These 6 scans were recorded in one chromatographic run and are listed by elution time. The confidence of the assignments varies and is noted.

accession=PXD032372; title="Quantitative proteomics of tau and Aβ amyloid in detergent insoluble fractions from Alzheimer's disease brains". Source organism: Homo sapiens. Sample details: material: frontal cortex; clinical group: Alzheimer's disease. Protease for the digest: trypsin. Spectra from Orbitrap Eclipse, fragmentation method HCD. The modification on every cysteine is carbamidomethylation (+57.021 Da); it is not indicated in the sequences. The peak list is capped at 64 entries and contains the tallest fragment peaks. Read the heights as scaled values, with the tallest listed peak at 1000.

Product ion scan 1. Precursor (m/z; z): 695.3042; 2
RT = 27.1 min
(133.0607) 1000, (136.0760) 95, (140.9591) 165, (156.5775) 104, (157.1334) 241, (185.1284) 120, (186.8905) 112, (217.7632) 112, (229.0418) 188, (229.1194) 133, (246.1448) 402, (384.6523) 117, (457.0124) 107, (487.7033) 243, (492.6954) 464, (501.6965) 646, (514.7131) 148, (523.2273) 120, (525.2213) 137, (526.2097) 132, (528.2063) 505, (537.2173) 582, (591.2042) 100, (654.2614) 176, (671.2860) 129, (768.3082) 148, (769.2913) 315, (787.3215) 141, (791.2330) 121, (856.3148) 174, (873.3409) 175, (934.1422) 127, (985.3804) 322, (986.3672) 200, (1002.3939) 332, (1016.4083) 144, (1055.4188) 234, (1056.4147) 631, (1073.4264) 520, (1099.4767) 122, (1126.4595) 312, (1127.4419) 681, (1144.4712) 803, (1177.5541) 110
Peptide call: QNYHQDSEAAIN
Confidence: firm
Lower-ranked matches: nothing close
Monoisotopic mass: 1388.5957 Da
Mass error: -1.3 ppm
Share of listed intensity explained: 80%
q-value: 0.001
Taxon: Homo sapiens
Peptide ends: one end was not made by the enzyme
Fragment assignments:
133.0607: y1
1144.4712: b10
1127.4419: b10-NH3
501.6965: b8++
1056.4147: b9-NH3
537.2173: b9++
1073.4264: b9
528.2063: b9-H2O++
492.6954: b8-H2O++
246.1448: y2
1002.3939: b8
985.3804: b8-NH3
769.2913: b6-NH3
1126.4595: b10-H2O
157.1334: int. AI-CO
1055.4188: b9-H2O
654.2614: b5-NH3
873.3409: b7
856.3148: b7-NH3
768.3082: b6-H2O
525.2213: b4-H2O
229.1194: y2-NH3
526.2097: b4-NH3
671.2860: b5
185.1284: int. AI
384.6523: b6-H2O++
136.0760: immonium Y

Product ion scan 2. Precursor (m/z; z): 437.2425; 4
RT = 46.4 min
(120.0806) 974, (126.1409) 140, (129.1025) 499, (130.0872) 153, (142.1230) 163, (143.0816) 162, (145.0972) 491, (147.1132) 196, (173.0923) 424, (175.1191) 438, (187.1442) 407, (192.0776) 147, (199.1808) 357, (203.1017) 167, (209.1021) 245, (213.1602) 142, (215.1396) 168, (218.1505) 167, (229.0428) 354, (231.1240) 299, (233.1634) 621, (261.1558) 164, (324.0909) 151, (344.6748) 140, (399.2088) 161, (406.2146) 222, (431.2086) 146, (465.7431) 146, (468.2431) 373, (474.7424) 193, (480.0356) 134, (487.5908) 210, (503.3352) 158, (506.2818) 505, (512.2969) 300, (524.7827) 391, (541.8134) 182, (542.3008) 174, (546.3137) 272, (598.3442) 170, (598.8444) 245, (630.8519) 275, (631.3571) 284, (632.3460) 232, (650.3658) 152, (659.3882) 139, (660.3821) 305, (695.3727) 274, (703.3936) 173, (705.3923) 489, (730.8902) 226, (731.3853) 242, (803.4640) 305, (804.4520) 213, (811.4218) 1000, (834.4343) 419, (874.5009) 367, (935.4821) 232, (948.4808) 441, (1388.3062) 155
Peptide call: ITAAEALKHPW[Oxidation]ISHR
Confidence: tentative
Lower-ranked matches: ITAAEALKHP[Oxidation]WISHR (speculative)
Fragment assignments (first sequence):
811.4218: y6
948.4808: y7
175.1191: y1
187.1442: a2
468.2431: b5-H2O
512.2969: y4
631.3571: y10++ isotope
630.8519: y10++
695.3727: y11++
731.3853: y12++ isotope
730.8902: y12++
406.2146: y6++
474.7424: y7++
215.1396: b2
399.2088: y3
465.7431: y7-H2O++

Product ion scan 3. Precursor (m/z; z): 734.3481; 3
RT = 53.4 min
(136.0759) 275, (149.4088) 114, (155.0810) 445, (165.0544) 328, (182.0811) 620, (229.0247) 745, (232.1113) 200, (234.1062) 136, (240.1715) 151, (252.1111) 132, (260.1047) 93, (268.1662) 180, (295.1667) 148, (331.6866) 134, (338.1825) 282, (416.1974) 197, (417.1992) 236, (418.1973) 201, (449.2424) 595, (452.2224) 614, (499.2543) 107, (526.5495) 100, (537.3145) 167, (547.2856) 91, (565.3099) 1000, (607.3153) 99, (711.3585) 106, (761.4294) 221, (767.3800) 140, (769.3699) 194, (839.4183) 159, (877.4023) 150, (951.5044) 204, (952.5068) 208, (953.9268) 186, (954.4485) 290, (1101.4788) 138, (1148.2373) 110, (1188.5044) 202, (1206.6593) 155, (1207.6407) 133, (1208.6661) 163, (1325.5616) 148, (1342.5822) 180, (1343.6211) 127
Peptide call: TVHNIPVTSNKDDDESPGLY
Confidence: good
Lower-ranked matches: nothing close
Monoisotopic mass: 2200.0284 Da
Mass error: -2.7 ppm
Share of listed intensity explained: 44%
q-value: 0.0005
Taxon: Homo sapiens
Peptide ends: one end was not made by the enzyme
Fragment assignments:
565.3099: b5
182.0811: y1
452.2224: b4
449.2424: y4
338.1825: b3
136.0759: immonium Y
761.4294: b7
953.9268: b18++
268.1662: int. PGL
537.3145: a5
295.1667: y2
331.6866: b6++
499.2543: int. PVTSN
711.3585: b13++

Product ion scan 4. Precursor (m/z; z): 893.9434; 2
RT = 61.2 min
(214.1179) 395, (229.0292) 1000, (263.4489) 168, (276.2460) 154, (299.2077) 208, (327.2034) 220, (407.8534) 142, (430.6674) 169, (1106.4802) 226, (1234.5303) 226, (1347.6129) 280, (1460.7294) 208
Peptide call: AAALLLQNDN[Deamidated]NADVESK
Confidence: speculative
Lower-ranked matches: AAALLLQN[Deamidated]DNNADVESK (speculative); AAALLLQNDNN[Deamidated]ADVESK (speculative)
Taxon: Homo sapiens
Fragment assignments (first sequence):
214.1179: b3
1347.6129: y12
1234.5303: y11
1106.4802: y10
327.2034: b4
299.2077: a4

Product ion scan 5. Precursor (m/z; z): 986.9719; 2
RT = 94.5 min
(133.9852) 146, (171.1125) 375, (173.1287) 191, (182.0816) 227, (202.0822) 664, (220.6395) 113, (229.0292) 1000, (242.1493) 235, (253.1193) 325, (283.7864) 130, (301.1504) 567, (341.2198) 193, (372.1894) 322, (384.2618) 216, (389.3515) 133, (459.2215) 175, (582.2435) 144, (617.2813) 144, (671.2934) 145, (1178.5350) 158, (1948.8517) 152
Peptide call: SNVASSAACSSASSLGLGLAY
Confidence: good
Lower-ranked matches: nothing close
Monoisotopic mass: 1971.9208 Da
Mass error: +4.3 ppm
Share of listed intensity explained: 59%
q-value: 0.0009
Taxon: Homo sapiens
Peptide ends: one end was not made by the enzyme
Fragment assignments:
202.0822: b2
301.1504: b3
171.1125: int. VA
253.1193: y2
372.1894: b4
242.1493: int. GLA
182.0816: y1
341.2198: int. LGLG
459.2215: b5
671.2934: b8-NH3
617.2813: b7

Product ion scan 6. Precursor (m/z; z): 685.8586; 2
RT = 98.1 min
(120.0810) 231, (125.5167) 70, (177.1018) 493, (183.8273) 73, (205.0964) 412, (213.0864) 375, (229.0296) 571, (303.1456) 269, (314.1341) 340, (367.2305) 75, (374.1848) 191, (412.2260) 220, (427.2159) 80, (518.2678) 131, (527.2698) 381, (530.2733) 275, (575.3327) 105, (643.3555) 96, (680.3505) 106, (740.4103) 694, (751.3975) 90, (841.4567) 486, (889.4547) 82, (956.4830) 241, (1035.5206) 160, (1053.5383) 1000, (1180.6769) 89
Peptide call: GFIPDTPIGVAHF
Confidence: firm
Lower-ranked matches: nothing close
Monoisotopic mass: 1369.7030 Da
Mass error: -0.3 ppm
Share of listed intensity explained: 84%
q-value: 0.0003
Taxon: Homo sapiens
Peptide ends: one end was not made by the enzyme
Fragment assignments:
1053.5383: y10
740.4103: y7
177.1018: a2
841.4567: b8
205.0964: b2
527.2698: y10++
213.0864: int. PD
314.1341: int. PDT
530.2733: y5
303.1456: y2
956.4830: y9
120.0810: immonium F
412.2260: y8-H2O++
374.1848: y3
1035.5206: y10-H2O
518.2678: y10-H2O++
575.3327: int. PIGVAH
643.3555: y6
427.2159: int. IPDT